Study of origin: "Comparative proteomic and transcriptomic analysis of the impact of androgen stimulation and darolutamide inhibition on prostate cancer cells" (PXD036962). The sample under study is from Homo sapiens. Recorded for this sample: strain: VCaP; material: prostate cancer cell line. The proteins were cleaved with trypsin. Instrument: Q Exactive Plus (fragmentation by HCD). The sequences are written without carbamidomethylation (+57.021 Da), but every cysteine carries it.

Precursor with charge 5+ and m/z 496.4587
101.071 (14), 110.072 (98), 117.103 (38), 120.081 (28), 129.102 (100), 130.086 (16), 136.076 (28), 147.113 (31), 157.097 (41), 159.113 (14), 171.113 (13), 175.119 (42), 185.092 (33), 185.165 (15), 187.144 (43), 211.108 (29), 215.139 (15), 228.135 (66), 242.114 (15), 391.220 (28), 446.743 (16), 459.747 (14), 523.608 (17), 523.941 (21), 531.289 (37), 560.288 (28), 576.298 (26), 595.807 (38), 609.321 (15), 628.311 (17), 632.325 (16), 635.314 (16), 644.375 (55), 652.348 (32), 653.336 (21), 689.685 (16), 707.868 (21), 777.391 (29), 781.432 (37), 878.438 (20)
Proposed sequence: VQPSPGSVGTHQLASGGHHIEVQR
Reliability: firm, 99%
Other contenders: none in contention
Mods: none
Elemental formula: C105H168N36O34
Calculated monoisotopic mass: 2477.2524 Da
Precursor mass error: +1.9 ppm
Backbone bonds with an ion: 13 of 23
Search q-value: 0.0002
From protein: PHD finger protein 12 (PHF12, Q96QT6)
Location: 766-789
Species: Homo sapiens
Order not fixed by the main ion series: V1-Q2, P3-S4, P5-S7, G9-T10, H11-Q12, S15-G17, E21-Q23
Matched peaks:
101.071 14 Q immonium
110.072 98 H immonium
117.103 38 none
120.081 28 none
129.102 100 int VG-CO
130.086 16 none
136.076 28 none
147.113 31 none
157.097 41 int VG
159.113 14 none
171.113 13 none
175.119 42 y1
185.092 33 int PS
185.165 15 none
187.144 43 none
211.108 29 b2-NH3
215.139 15 none
228.135 66 b2
242.114 15 int SPG
391.220 28 y6^2
446.743 16 none
459.747 14 y7^2
523.608 17 y14^3
523.941 21 y14^3 M+1
531.289 37 y4
560.288 28 y10^2
576.298 26 y16^3
595.807 38 y11^2
609.321 15 y17^3
628.311 17 none
632.325 16 none
635.314 16 b7-H2O
644.375 55 y5
652.348 32 y12^2
653.336 21 none
689.685 16 y20^3
707.868 21 y13-NH3^2
777.391 29 none
781.432 37 y6
878.438 20 none